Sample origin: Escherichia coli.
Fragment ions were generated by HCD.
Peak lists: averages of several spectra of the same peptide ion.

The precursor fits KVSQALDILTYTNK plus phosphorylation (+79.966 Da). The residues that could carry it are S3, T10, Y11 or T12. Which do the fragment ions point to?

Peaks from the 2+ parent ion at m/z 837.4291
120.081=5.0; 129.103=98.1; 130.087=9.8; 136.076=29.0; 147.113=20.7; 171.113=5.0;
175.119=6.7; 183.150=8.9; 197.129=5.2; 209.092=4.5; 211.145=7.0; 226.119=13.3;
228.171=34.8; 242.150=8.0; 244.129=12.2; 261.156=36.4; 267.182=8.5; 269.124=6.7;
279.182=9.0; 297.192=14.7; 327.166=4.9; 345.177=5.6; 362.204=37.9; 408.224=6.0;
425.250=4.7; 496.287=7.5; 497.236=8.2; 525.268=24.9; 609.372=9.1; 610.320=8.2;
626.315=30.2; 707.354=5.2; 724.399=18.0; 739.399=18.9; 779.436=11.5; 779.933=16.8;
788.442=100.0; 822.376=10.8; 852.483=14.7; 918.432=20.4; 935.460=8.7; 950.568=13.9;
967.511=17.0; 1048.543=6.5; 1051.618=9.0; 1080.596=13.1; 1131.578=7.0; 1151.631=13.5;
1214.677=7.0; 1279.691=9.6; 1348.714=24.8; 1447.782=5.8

When tested against y5 at 626.315, y6 at 739.399 and y8 at 967.511, the placement at S3 holds and the placement at T10 does not. Supporting ion data: y4 at 525.268, y5 at 626.315 and y6 at 739.399. Fit: S3, not Y11. y3 at 362.204, y4 at 525.268 and y5 at 626.315 can be explained by S3 but not by T12. The residue carrying it is S3: KVS[+79.9663]QALDILTYTNK.

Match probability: 99%
Ions assigned:
- y1-H2O, 129.103
- y1-NH3, 130.087
- imm Y, 136.076
- y1, 147.113
- b2-NH3, 211.145
- b2, 228.171
- y2-NH3, 244.129
- y2, 261.156
- b3-H3PO4, 297.192
- y3-NH3, 345.177
- y3, 362.204
- b4-H3PO4, 425.250
- b5-H3PO4, 496.287
- y4, 525.268
- b6-H3PO4, 609.372
- y5, 626.315
- b6, 707.354
- b7-H3PO4, 724.399
- y6, 739.399
- precursor-H3PO4^2+, 788.442
- b7, 822.376
- y7, 852.483
- b8-NH3, 918.432
- b8, 935.460
- b9-H3PO4, 950.568
- y8, 967.511
- b9, 1048.543
- b10-H3PO4, 1051.618
- y9, 1080.596
- b10-H2O, 1131.578
- y10, 1151.631
- b11-H3PO4, 1214.677
- y11, 1279.691
- y12-H3PO4, 1348.714
- y13-H3PO4, 1447.782